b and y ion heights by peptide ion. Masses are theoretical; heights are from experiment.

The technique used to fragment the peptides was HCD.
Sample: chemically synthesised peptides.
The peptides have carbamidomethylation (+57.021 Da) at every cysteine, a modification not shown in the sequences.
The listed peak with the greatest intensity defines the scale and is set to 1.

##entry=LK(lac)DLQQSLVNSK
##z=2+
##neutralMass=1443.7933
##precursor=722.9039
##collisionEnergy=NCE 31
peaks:
147.11=0.43 y(1)
234.14=0.19 y(2)
314.21=0.73 b(2)
348.19=0.50 y(3)
429.23=0.74 b(3)
443.24=0.13 b(7)^2
447.26=0.28 y(4)
542.32=0.13 b(4)
560.34=0.05 y(5)
606.34=0.04 b(10)^2
647.37=0.18 y(6)
775.43=0.40 y(7)
798.44=0.05 b(6)
903.49=0.22 y(8)
998.55=0.09 b(8)
1016.57=0.18 y(9)
1131.60=1.00 y(10)
1211.66=0.04 b(10)

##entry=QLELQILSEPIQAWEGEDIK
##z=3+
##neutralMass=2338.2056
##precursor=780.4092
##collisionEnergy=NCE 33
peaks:
147.11=0.43 y(1)
242.15=0.91 b(2)
260.20=0.47 y(2)
371.19=0.55 b(3)
375.22=0.21 y(3)
484.28=0.36 b(4)
561.29=0.72 y(5)
612.34=0.49 b(5)
690.33=0.52 y(6)
725.42=0.54 b(6)
838.50=0.17 b(7)
876.41=1.00 y(7)
947.45=0.89 y(8)
1049.54=0.17 y(18)^2
1075.51=0.59 y(9)
1188.59=0.18 y(10)
1285.64=0.69 y(11)

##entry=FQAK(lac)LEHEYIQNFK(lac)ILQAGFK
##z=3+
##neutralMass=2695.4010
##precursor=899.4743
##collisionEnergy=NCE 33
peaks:
147.11=0.21 y(1)
276.13=0.70 b(2)
294.18=0.19 y(2)
347.17=0.18 b(3)
351.20=0.37 y(3)
422.24=0.63 y(4)
463.74=0.04 b(7)^2
488.79=0.07 y(8)^2
528.26=0.26 b(8)^2
547.29=0.12 b(4)
550.30=0.43 y(5)
562.33=0.06 y(9)^2
609.79=0.14 b(9)^2
660.37=0.03 b(5)
663.38=0.97 y(6)
666.34=0.06 b(10)^2
730.36=0.05 b(11)^2
776.47=1.00 y(7)
787.39=0.10 b(12)^2
789.41=0.04 b(6)
860.92=0.08 b(13)^2
926.47=0.18 b(7)
954.50=0.08 y(15)^2
976.58=0.85 y(8)
1019.03=0.04 y(16)^2
1055.52=0.45 b(8)
1075.57=0.03 y(17)^2
1123.65=0.39 y(9)
1211.14=0.20 y(19)^2
1218.58=0.67 b(9)
1237.69=0.45 y(10)
1331.66=0.56 b(10)
1365.75=0.21 y(11)
1459.72=0.16 b(11)
1478.84=0.05 y(12)
1573.76=0.13 b(12)
1720.83=0.14 b(13)
1770.94=0.04 y(14)

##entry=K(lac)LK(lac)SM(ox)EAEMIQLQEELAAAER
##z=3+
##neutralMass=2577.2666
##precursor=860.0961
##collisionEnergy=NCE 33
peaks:
175.12=0.94 y(1)
304.16=0.30 y(2)
314.21=0.55 b(2)
375.20=0.31 y(3)
517.27=0.21 y(5)
759.40=0.24 y(7)
851.43=1.00 y(15)^2
888.44=0.97 y(8)
1016.50=0.38 y(9)
1129.58=0.52 y(10)

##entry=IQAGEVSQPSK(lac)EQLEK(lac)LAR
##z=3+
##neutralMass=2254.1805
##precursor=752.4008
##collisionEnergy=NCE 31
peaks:
175.12=1.00 y(1)
242.15=0.40 b(2)
246.16=0.15 y(2)
359.24=0.17 y(3)
401.25=0.15 y(6)^2
559.36=0.06 y(4)
599.31=0.09 b(11)^2
685.35=0.09 b(7)
688.40=0.27 y(5)
721.90=0.34 y(11)^2
801.48=0.21 y(6)
813.41=0.17 b(8)
910.46=0.01 b(9)
929.54=0.41 y(7)
997.49=0.02 b(10)
1007.53=0.03 y(17)^2
1058.58=0.23 y(8)
1258.70=0.04 y(9)
1345.73=0.08 y(10)
1442.78=0.04 y(11)

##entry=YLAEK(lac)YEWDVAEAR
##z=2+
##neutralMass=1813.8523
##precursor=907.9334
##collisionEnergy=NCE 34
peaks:
175.12=1.00 y(1)
246.16=0.35 y(2)
277.15=0.56 b(2)
348.19=0.21 b(3)
375.20=0.09 y(3)
446.24=0.21 y(4)
477.23=0.07 b(4)
545.30=0.46 y(5)
660.33=0.31 y(6)
677.35=0.04 b(5)
846.41=0.56 y(7)
975.45=0.60 y(8)
1138.52=0.97 y(9)
1338.63=0.42 y(10)
1467.68=0.24 y(11)
1538.71=0.36 y(12)
1651.80=0.03 y(13)

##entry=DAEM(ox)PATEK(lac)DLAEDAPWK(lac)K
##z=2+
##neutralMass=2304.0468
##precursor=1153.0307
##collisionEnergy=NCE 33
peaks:
147.11=0.14 y(1)
187.07=0.43 b(2)
316.11=0.90 b(3)
347.23=0.47 y(2)
463.15=0.32 b(4)
630.36=1.00 y(4)
701.40=0.61 y(5)
1016.50=0.26 y(8)
1129.59=0.30 y(9)
1244.62=0.21 y(10)
1444.73=0.29 y(11)
1674.82=0.23 y(13)
1842.91=0.28 y(15)

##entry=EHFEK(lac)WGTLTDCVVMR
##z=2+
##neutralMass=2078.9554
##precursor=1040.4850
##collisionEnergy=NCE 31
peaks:
175.12=0.64 y(1)
267.11=1.00 b(2)
306.16=0.24 y(2)
405.23=0.32 y(3)
414.18=0.55 b(3)
504.30=0.02 y(4)
543.22=0.33 b(4)
651.31=0.03 b(10)^2
664.33=0.07 y(5)
743.34=0.51 b(5)
788.84=0.01 b(12)^2
880.40=0.03 y(7)
887.91=0.01 b(14)^2
929.42=0.23 b(6)
975.96=0.02 y(15)^2
993.49=0.03 y(8)
1087.48=0.01 b(8)
1094.53=0.04 y(9)
1151.55=0.14 y(10)
1200.57=0.03 b(9)
1301.62=0.09 b(10)
1416.64=0.03 b(11)
1537.75=0.05 y(12)
1813.86=0.02 y(14)

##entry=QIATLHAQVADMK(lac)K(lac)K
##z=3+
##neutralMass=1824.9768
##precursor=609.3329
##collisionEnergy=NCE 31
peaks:
147.11=0.24 y(1)
242.15=0.11 b(2)
274.18=0.03 y(3)^2
313.19=0.02 b(3)
332.69=0.01 b(6)^2
339.70=0.05 y(4)^2
347.23=0.41 y(2)
368.21=0.08 b(7)^2
397.21=0.15 y(5)^2
414.23=0.02 b(4)
432.24=0.01 b(8)^2
432.73=0.03 y(6)^2
481.77=0.01 b(9)^2
482.26=0.01 y(7)^2
527.32=0.01 b(5)
546.29=0.04 y(8)^2
547.34=0.34 y(3)
581.81=0.01 y(9)^2
640.33=0.01 b(12)^2
650.34=0.33 y(10)^2
664.38=0.01 b(6)
678.39=0.27 y(4)
706.88=0.09 y(11)^2
735.41=0.10 b(7)
740.38=0.01 b(13)^2
757.41=0.15 y(12)^2
792.92=0.44 y(13)^2
793.41=1.00 y(5)
849.47=0.03 y(14)^2
864.45=0.57 y(6)
962.54=0.01 b(9)
963.52=0.28 y(7)
1033.58=0.01 b(10)
1091.58=0.10 y(8)
1162.61=0.20 y(9)
1279.65=0.01 b(12)
1299.67=0.05 y(10)
1412.76=0.01 y(11)
1479.76=0.01 b(13)

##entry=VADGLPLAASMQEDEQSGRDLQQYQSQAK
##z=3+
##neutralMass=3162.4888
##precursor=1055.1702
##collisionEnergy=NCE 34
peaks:
147.11=0.11 y(1)
171.11=0.14 b(2)
218.15=0.14 y(2)
286.14=0.36 b(3)
343.16=0.26 b(4)
346.21=0.05 y(3)
433.24=0.26 y(4)
456.25=0.11 b(5)
553.30=0.10 b(6)
561.30=0.13 y(5)
724.36=0.19 y(6)
852.42=0.09 y(7)
883.43=0.11 y(15)^2
1005.46=0.11 y(17)^2
1069.49=0.11 y(18)^2
1093.56=0.07 y(9)
1135.01=0.13 y(19)^2
1178.53=0.23 y(20)^2
1208.59=0.05 y(10)
1214.05=0.31 y(21)^2
1249.56=0.38 y(22)^2
1306.11=0.06 y(23)^2
1354.63=1.00 y(24)^2
1398.66=0.06 b(14)
1527.70=0.57 b(15)
1636.80=0.04 y(14)
1765.85=0.09 y(15)

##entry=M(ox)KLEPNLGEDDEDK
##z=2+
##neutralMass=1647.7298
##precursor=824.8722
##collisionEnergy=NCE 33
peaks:
147.11=0.11 y(1)
262.14=0.16 y(2)
276.14=0.36 b(2)
389.22=0.33 b(3)
391.18=0.06 y(3)
506.21=0.11 y(4)
518.26=0.20 b(4)
566.24=0.05 y(10)^2
621.24=0.13 y(5)
750.28=0.05 y(6)
751.35=0.03 y(13)^2
807.30=0.27 y(7)
920.38=0.13 y(8)
1034.43=0.10 y(9)
1131.48=1.00 y(10)
1260.52=0.22 y(11)
1373.61=0.20 y(12)

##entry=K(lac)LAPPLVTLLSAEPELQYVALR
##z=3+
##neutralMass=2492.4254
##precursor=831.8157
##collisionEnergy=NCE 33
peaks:
175.12=0.25 y(1)
288.20=0.06 y(2)
314.21=0.16 b(2)
359.24=0.05 y(3)
385.24=0.17 b(3)
396.25=0.09 b(7)^2
446.78=0.23 b(8)^2
458.31=0.03 y(4)
503.32=0.05 b(9)^2
544.81=0.10 y(9)^2
579.35=0.04 b(5)
621.37=0.05 y(5)
692.43=0.26 b(6)
749.43=0.10 y(6)
791.50=0.19 b(7)
862.51=0.15 y(7)
892.55=0.20 b(8)
991.56=0.04 y(8)
1088.61=1.00 y(9)
1090.62=0.30 y(20)^2
1103.62=0.05 b(20)^2
1217.65=0.18 y(10)
1288.69=0.18 y(11)
1375.72=0.30 y(12)
1488.81=0.08 y(13)

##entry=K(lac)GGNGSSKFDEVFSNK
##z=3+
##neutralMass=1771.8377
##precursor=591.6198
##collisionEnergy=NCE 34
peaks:
147.11=1.00 y(1)
258.14=0.19 b(2)
261.16=0.40 y(2)
315.17=0.14 b(3)
429.21=0.15 b(4)
573.26=0.19 b(6)
644.31=0.71 y(11)^2
729.85=0.30 y(13)^2
758.36=0.34 y(14)^2
813.87=0.78 b(15)^2

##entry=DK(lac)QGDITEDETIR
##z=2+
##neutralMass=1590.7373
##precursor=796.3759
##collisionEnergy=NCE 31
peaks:
175.12=1.00 y(1)
288.20=0.09 y(2)
316.15=0.49 b(2)
381.69=0.05 y(6)^2
389.25=0.05 y(3)
444.21=0.12 b(3)
480.22=0.01 b(8)^2
518.29=0.10 y(4)
602.25=0.14 b(10)^2
616.26=0.32 b(5)
633.32=0.16 y(5)
729.34=0.13 b(6)
762.36=0.04 y(6)
830.39=0.01 b(7)
863.41=0.33 y(7)
959.43=0.03 b(8)
976.49=0.20 y(8)
1091.52=0.09 y(9)
1148.54=0.33 y(10)
1276.60=0.18 y(11)
1304.55=0.02 b(11)